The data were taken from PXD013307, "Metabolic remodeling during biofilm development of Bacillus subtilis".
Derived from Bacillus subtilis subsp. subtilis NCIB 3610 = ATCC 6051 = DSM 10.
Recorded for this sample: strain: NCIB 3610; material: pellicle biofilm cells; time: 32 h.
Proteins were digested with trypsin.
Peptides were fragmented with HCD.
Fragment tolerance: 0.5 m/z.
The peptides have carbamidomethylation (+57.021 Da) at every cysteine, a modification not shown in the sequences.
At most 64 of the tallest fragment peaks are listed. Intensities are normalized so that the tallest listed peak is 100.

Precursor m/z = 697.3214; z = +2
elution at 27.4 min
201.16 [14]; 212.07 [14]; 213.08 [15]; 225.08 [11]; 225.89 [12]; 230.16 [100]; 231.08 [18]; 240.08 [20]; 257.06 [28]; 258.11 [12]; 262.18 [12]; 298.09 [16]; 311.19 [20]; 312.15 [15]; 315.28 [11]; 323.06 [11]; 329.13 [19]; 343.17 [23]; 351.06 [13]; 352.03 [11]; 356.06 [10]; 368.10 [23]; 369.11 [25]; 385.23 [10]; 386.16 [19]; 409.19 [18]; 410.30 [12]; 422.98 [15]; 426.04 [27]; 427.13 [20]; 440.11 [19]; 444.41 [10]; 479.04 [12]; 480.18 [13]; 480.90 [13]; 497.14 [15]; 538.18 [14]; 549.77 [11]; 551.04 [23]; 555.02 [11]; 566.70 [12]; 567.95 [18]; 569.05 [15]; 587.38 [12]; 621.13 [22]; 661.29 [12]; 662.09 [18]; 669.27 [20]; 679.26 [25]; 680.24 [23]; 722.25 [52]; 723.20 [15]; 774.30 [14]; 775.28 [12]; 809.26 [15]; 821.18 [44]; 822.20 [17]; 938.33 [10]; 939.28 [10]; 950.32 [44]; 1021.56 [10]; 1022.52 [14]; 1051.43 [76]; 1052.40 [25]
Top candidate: DNITEVTNCATR
Posterior probability: 0.99
Modifications: only the fixed ones; Chemical formula: C54H92N18O23S; Backbone bonds with an ion: 6 of 11; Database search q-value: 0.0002; From protein: PTS system maltose-specific EIICB component (malP, P54715); Protein positions: 463-474; Residues whose order the peaks leave open: D1-N2, N8-R12
Ion assignments:
- 621.13: y5
- 722.25: y6
- 821.18: y7
- 950.32: y8
- 1051.43: y9
- 230.16: b2
- 343.17: b3
- 329.13: y3-H2O
- 212.07: b2-H2O
- 213.08: b2-NH3
- 426.04: b4-H2O
- 723.20: y6 isotope
- 822.20: y7 isotope
- 1052.40: y9 isotope